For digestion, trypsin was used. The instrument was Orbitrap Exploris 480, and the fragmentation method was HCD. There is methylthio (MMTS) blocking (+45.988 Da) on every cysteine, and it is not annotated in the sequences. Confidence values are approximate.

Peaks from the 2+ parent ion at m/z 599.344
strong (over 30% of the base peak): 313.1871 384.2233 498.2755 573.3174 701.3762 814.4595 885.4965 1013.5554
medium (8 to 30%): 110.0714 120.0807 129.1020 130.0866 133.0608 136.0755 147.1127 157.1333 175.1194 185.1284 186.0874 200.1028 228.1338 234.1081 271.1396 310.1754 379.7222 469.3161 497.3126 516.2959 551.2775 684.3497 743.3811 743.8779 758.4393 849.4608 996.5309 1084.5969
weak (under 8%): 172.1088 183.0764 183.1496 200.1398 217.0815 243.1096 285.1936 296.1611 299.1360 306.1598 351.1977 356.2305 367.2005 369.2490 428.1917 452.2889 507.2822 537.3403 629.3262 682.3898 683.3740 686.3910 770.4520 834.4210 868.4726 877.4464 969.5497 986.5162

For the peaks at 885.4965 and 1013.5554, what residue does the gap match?
The two peaks differ by 128.0589; this matches glutamine (Q), residue mass 128.0586.

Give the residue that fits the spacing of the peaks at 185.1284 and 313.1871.
Taking the difference yields 128.0587, in agreement with glutamine (Q), residue mass 128.0586.

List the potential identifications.
LAQALQGPLMR - 99%

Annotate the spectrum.
  157.13 a2
  172.11 int. AQ-CO
  175.12 y1
  185.13 b2
  186.09 int. QG
  200.10 int. AQ
  271.14 int. AQA
  285.19 a3
  296.16 b3-NH3
  306.16 y2
  313.19 b3
  356.23 a4
  367.20 b4-NH3
  384.22 b4
  469.32 a5
  497.31 b5
  507.28 y9 2+
  516.30 y4
  573.32 y5
  682.39 b7
  684.35 y6-NH3
  701.38 y6
  814.46 y7
  868.47 y8-NH3
  885.50 y8
  996.53 y9-NH3
  1013.56 y9
  1084.60 y10

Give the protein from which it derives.
Malonyl-CoA decarboxylase, mitochondrial (Mlycd, Q920F5), residues 389 to 399.

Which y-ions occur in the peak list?
y1, y2, y4, y5, y6, y7, y8, y9 and y10.

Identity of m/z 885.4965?
At m/z 885.4965: y8, corresponding to the last 8 residues (ALQGPLMR), charge 1+.